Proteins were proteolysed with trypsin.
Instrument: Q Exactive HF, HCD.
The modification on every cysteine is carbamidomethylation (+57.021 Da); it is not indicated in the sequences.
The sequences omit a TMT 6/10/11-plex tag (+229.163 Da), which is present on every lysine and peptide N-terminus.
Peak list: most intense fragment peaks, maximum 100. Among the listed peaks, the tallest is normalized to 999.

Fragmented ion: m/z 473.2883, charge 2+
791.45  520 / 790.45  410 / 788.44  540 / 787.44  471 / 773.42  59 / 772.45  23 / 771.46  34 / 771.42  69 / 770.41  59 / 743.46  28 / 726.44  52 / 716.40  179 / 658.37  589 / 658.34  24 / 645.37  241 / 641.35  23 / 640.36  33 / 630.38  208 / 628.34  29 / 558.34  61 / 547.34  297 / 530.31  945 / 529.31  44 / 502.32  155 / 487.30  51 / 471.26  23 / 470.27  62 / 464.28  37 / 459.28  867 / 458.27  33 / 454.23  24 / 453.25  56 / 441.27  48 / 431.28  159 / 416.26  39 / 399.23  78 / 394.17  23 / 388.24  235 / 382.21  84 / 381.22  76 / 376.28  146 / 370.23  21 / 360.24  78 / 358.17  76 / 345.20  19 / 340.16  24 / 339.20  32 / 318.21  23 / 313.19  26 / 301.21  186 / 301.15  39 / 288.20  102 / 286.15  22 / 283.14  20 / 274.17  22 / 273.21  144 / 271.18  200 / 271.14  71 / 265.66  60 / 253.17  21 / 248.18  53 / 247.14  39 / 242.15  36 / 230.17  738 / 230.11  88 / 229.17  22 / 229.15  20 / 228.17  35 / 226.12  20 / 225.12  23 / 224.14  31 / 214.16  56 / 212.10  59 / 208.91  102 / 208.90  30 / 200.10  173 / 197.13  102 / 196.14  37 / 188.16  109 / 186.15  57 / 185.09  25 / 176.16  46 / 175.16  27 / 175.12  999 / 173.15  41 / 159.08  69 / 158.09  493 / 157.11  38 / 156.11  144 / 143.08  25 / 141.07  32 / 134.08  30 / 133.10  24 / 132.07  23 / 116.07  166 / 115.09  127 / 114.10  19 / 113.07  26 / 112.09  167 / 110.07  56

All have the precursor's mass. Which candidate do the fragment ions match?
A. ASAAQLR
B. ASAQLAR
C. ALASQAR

Choose A, ASAAQLR.

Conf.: 0.99
Annotation:
- y1+, 175.12
- b4+, 530.31
- b3+, 459.28
- tag ion, 230.17
- b5+, 658.37
- y1-NH3+, 158.09
- y6+, 645.37
- b2+, 388.24
- a5+, 630.38
- y2-NH3+, 271.18
- b1+, 301.21
- int(AQ), 200.10
- immonium R-NH3, 112.09
- a3+, 431.28
- a4+, 502.32
- a1+, 273.21
- int(AA-CO), 115.09
- y2+, 288.20
- int(SAA), 230.11
- a2+, 360.24
- y3-NH3+, 399.23
- int(SAAQ), 358.17
- int(AAQ), 271.14
- int(SA), 159.08
- y4-NH3+, 470.27
- y5+, 558.34
- int(SAA-H2O), 212.10
- int(QL-CO), 214.16
- y4+, 487.30
- b3-H2O+, 441.27
- y3+, 416.26
- y1-H2O+, 157.11
- precursor-H2O++, 464.28
- int(QL), 242.15
- b6+, 771.46
- b5-H2O+, 640.36
- int(SA-H2O), 141.07
- y6-NH3+, 628.34
- a6+, 743.46
- int(AQL), 313.19
- int(AA), 143.08
- b5-NH3+, 641.35
- b2-H2O+, 370.23